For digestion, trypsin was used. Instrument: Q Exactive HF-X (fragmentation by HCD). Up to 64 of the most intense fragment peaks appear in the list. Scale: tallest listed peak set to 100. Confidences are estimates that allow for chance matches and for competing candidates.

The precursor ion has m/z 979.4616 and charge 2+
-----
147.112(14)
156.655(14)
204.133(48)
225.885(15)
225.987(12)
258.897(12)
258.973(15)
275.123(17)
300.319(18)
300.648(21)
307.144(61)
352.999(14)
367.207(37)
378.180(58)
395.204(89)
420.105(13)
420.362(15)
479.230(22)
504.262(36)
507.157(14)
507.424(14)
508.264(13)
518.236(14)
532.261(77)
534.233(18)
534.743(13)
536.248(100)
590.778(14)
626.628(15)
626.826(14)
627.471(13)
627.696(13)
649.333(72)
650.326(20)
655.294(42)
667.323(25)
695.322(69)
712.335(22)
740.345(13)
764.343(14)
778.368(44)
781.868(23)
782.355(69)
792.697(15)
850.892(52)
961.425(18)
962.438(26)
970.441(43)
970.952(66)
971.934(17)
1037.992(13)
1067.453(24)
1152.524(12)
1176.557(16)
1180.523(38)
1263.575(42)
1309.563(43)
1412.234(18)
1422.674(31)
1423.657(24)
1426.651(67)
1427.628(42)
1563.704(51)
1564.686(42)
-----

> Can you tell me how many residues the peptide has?
19 amino acid residues.

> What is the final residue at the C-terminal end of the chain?
The residue is lysine (K).

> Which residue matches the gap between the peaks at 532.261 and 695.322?
A residue mass of 163.063, that of tyrosine (Y), matches the observed gap of 163.061.

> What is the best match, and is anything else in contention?
TGVHHYSGNNIELGTACGK (prob. 0.99)

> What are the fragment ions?
147.112 = y1 | 204.133 = y2 | 307.144 = y3 | 378.180 = y4 | 479.230 = y5 | 536.248 = y6 | 649.333 = y7 | 778.368 = y8 | 1176.557 = y12 | 1263.575 = y13 | 1426.651 = y14 | 1563.704 = y15 | 850.892 = y16 2+ | 395.204 = b4 | 532.261 = b5 | 695.322 = b6 | 782.355 = b7 | 1067.453 = b10 | 534.233 = b10 2+ | 590.778 = b11 2+ | 655.294 = b12 2+ | 1422.674 = b13 | 740.345 = b14 2+ | 518.236 = y6-H2O | 764.343 = b7-H2O | 781.868 = b15-H2O 2+ | 367.207 = a4 | 504.262 = a5 | 970.441 = precursor-H2O 2+ | 970.952 = precursor-NH3 2+ | 275.123 = internal-HH

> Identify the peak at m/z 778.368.
The annotation at m/z 778.368 is y8, which stands for the last 8 residues (ELGTACGK), charge 1+.